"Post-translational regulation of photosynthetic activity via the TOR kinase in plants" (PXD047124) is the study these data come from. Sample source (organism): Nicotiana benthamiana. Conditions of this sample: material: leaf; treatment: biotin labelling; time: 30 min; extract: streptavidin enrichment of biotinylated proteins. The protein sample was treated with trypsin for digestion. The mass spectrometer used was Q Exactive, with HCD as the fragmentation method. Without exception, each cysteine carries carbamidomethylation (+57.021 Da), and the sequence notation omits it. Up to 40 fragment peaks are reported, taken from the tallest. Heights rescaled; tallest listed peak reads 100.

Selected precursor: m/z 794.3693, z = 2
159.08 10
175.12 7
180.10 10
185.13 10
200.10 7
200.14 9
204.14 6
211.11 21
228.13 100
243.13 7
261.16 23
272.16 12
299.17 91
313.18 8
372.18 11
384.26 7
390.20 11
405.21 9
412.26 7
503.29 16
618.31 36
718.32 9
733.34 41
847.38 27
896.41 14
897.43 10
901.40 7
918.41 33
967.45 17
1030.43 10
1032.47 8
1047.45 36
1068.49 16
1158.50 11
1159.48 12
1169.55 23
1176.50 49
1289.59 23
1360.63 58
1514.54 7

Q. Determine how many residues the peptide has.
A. 15 residues in total.

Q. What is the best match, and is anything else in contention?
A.
  SALM[Oxidation]TTAYNVDNSGK, 99%

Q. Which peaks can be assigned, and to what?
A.
mz,ion
159.08,b2
204.14,y2
272.16,b3
405.21,y4
733.34,y7
896.41,y8
967.45,y9
1068.49,b10
1169.55,y11

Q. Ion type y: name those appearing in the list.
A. y2, y4, y7, y8, y9 and y11.

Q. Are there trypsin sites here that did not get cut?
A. Missed sites: 0.